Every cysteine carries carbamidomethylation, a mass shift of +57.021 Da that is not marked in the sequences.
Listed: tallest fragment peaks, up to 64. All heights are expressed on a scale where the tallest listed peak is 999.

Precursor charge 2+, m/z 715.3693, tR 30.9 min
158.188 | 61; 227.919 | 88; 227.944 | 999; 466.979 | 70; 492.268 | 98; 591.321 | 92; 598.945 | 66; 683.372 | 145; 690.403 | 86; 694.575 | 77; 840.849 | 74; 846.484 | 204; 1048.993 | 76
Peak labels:
- y5+, 591.321
- y6+, 690.403
- y8+, 846.484
- y9++, 492.268
- p-CH4SO++, 683.372
Shortlist: {"IDAM(ox)HGVVGPYVR": 0.90}
PTMs: oxidation on M4 | Molecular formula: C63H100N18O18S | Mass error: +4.0 ppm | Matched intensity: 29% | Backbone bonds with an ion: 4 of 12 | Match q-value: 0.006 | Observed mass: 1428.724 Da | Residues whose order the peaks leave open: I1-M4, G6-V7, G9-R13

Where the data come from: Species in the dataset: Mus musculus and Heterocephalus glaber. The study asks how naked mole-rat hearts handle glycogen under anoxia and whether amylase protein is present in naked mole-rat and mouse organs. Heart, liver and brain homogenates from both species were separated by SDS-PAGE, and bands in the expected amylase size ranges were excised and analysed by proteomics to verify amylase. The sample: extract: in-gel tryptic digest. The protein sample was treated with trypsin for digestion. MS/MS on Orbitrap Exploris 480, fragmentation by HCD.